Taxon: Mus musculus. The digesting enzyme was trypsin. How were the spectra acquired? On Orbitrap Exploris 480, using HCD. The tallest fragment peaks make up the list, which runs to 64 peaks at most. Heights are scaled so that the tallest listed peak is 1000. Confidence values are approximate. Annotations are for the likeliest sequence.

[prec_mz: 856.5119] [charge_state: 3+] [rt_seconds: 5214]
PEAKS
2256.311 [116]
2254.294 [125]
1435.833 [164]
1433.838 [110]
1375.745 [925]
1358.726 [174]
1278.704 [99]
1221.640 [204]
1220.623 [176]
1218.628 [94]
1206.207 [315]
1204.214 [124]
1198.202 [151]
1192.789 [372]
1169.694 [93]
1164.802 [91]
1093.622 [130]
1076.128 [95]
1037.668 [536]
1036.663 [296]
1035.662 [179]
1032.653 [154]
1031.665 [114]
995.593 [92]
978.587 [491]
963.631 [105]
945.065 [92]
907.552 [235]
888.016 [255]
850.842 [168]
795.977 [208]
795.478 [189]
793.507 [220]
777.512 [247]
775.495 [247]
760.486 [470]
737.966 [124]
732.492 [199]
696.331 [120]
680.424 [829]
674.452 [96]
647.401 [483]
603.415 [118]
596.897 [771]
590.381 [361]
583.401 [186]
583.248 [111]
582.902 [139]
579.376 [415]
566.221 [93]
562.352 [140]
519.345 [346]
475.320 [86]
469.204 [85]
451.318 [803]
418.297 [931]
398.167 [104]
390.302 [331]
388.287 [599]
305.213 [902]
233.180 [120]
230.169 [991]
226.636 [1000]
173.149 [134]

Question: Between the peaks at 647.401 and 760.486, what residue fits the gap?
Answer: They sit 113.085 apart, and that matches leucine or isoleucine (L/I) (residue mass 113.084).

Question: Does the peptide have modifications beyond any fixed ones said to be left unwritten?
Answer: Yes. Modification(s): a TMTpro tag on the N-terminus, a TMTpro tag on K6 and a TMTpro tag on K16.

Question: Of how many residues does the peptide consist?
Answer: 16 residues.

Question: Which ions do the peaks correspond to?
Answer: y1 +K[TMTpro] = 451.32, y2 +Q = 579.38, y3 +T = 680.42, y4 +L = 793.51, y5 +N = 907.55, y6 +A = 978.59, y7 +D = 1093.62, y9 +GQ = 1278.70, y10 +P = 1375.75, b1 +[TMTpro]-L = 418.30, b2 +T = 519.35, b3 +A = 590.38, b4 +G = 647.40, b5 +L = 760.49, b6 +K[TMTpro] = 1192.79, b6++ = 596.90, b9++ +PGQ = 737.97, b10++ +D = 795.48, b12++ +AN = 888.02, y2-NH3 = 562.35, y4-H2O = 775.50, y10-NH3 = 1358.73, a1 = 390.30, a5 = 732.49, p-NH3+++ = 850.84, internal-PGQD = 398.17, internal-PGQDA = 469.20, internal-PGQDAN = 583.25, internal-GLK[TMTpro] = 603.42, internal-AGLK[TMTpro] = 674.45, tag ion = 305.21, b10++ M+1 = 795.98

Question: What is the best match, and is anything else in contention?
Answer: {"[TMTpro]-LTAGLK[TMTpro]PGQDANLTQK[TMTpro]": "99%"}

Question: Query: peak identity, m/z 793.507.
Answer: The identity of the m/z 793.507 peak is y4: the last 4 residues (LTQK), charge 1+.

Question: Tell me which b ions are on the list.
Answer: b1, b2, b3, b4, b5, b6, b9, b10 and b12.

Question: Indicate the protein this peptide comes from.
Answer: Trafficking protein particle complex subunit 11 (Trappc11, B2RXC1), residues 789 to 804.